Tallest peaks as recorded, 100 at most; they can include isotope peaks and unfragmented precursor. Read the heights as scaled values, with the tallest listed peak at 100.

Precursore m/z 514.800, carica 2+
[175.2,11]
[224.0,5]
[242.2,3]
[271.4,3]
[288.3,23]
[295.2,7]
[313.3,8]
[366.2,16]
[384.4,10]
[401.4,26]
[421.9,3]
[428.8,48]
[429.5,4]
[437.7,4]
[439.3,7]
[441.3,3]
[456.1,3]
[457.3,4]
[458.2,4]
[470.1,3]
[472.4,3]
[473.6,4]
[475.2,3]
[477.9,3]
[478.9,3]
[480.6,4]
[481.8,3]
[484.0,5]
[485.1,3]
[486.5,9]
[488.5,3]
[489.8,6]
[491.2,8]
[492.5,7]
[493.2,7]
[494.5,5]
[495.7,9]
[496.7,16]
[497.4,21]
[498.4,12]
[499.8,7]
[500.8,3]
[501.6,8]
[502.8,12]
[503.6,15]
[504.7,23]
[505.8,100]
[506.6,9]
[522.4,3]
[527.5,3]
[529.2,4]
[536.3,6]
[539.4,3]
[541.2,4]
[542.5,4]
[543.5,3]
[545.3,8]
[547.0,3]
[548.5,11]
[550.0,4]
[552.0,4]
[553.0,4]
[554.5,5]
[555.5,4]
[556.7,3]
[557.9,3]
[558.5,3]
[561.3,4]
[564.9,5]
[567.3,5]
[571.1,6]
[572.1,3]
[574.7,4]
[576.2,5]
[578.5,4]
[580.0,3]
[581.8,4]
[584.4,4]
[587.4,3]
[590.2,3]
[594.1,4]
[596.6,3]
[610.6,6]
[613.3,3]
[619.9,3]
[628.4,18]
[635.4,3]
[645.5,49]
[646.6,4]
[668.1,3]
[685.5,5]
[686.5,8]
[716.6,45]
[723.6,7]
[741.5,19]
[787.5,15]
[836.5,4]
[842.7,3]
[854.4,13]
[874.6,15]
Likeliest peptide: GPSAAMLLLR (99%)
Molecular formula: C45H81N13O12S; Theoretical neutral mass: 1027.5848 Da; Cleavages seen: 8 of 9; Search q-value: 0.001; Organism: Saccharomyces cerevisiae; Measured neutral mass: 1027.585 Da; Residues whose order the peaks leave open: M6-L7
Peak labels:
- y1, 175.2
- b3, 242.2
- y2, 288.3
- b4-18, 295.2
- b4, 313.3
- b5-18, 366.2
- b5 or y3-17, 384.4
- y3, 401.4
- y8-18^2, 428.8
- y9^2, 486.5
- b6-18 or y4-17, 497.4
- parent-18^2, 505.8
- b7, 628.4
- y5, 645.5
- y5 isotope, 646.6
- y6, 716.6
- b8-18, 723.6
- b8, 741.5
- y7, 787.5
- b9-18, 836.5
- y8, 874.6

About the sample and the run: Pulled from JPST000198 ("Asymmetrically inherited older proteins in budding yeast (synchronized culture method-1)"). The sample was prepared from Saccharomyces cerevisiae. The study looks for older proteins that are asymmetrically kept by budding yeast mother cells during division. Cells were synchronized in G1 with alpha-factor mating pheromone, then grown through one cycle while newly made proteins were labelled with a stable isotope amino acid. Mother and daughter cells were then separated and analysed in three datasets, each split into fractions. Sample conditions: material: mother cells; treatment: alpha-factor synchronization; time: one cell cycle after G1 release; fraction: fraction 24. Proteins were cut into peptides with trypsin. MS/MS acquired on LTQ Orbitrap. Expect fragment mass errors of up to 0.5 m/z.